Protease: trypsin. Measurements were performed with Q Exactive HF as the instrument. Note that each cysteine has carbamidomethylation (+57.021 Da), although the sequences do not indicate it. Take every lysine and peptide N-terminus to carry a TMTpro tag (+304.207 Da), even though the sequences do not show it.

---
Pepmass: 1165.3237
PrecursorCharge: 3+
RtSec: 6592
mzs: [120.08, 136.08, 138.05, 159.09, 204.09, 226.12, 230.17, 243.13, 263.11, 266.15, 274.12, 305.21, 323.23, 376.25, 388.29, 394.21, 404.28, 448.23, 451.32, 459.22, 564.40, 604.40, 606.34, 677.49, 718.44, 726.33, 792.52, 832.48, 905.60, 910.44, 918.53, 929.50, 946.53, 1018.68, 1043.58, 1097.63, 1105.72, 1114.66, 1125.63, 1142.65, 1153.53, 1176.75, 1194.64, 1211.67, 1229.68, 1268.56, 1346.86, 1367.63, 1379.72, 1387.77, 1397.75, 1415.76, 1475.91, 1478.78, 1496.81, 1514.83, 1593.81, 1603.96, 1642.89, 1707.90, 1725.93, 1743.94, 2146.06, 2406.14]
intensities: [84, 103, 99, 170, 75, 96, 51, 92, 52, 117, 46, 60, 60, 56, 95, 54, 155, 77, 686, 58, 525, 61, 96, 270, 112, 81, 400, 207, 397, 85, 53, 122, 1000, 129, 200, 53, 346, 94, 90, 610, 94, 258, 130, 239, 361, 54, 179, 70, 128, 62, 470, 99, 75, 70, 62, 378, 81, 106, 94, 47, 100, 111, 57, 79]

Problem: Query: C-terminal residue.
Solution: Lysine [K].

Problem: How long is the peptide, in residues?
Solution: Length: 27 residues.

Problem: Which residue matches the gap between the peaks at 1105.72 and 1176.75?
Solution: They sit 71.03 apart, and that matches alanine (A) (residue mass 71.04).

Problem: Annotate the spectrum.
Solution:
imm(F) 120.08
imm(W) 159.09
internal-SW 274.12
whole tag 305.21
b1 404.28
y1 451.32
y2 564.40
b3 604.40
y3 677.49
b4 718.44
y4 792.52
b5 832.48
y5 905.60
a6 918.53
b6-NH3 929.50
b6 946.53
y6 1018.68
b7 1043.58
y7 1105.72
a8 1114.66
b8-NH3 1125.63
b8 1142.65
y8 1176.75
b9-H2O 1211.67
b9 1229.68
y10 1346.86
a10 1387.77
b10-H2O 1397.75
b10 1415.76
y11 1475.91
b11-H2O 1496.81
b11 1514.83
y13 1603.96
b12 1642.89
b13-H2O 1725.93
b13 1743.94

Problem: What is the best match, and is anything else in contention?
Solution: VSLNNNPVSWVQTFGAEGLASLLDILK, firm, 99%

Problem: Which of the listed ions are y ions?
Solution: y1, y2, y3, y4, y5, y6, y7, y8, y10, y11 and y13.

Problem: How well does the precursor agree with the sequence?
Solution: We calculate m/z 1165.3232, so the error is +0.4 ppm.

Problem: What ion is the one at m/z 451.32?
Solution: m/z 451.32 is identified as y1, representing the last residue (K), charge 1+.